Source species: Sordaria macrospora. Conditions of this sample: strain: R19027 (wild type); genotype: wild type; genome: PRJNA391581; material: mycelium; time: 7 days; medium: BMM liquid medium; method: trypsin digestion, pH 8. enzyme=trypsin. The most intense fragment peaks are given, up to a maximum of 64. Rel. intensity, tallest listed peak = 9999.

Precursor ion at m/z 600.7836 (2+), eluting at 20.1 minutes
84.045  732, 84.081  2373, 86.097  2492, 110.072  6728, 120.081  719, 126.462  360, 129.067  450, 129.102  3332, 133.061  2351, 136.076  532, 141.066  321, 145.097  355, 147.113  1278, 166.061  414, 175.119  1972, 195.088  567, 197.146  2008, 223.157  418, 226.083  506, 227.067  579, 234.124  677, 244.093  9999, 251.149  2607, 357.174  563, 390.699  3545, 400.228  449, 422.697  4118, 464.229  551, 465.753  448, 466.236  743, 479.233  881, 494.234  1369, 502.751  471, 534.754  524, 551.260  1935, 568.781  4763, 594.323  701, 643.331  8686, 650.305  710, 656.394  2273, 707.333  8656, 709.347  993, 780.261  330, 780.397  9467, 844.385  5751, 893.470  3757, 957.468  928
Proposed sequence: DQIHGWM(+15.99)AAR [near certain]
Modifications: oxidation on M7 | Elemental formula: C51H77N17O15S | Error: +1.7 ppm | Share of listed intensity explained: 71% | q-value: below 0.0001 | Taxon: Sordaria macrospora | Neutral mass: 1199.553 Da | Residues the ladder does not order: D1-Q2, M7-A9
Peak assignments:
84.045  immonium Q-NH3
86.097  immonium L/I
110.072  immonium H
175.119  y1+
195.088  internal HG
223.157  internal IH-CO
226.083  b2-H2O+
227.067  b2-NH3+
244.093  b2+
251.149  internal IH
357.174  b3+
390.699  y7-CH4SO++
400.228  y4-CH4SO+
422.697  y7++
464.229  y4+
466.236  a4+
479.233  y8++
494.234  b4+
534.754  y9-NH3++
551.260  b5+
568.781  parent-CH4SO++
643.331  y6-CH4SO+
650.305  y5+
707.333  y6+
844.385  y7+
893.470  y8-CH4SO+
957.468  y8+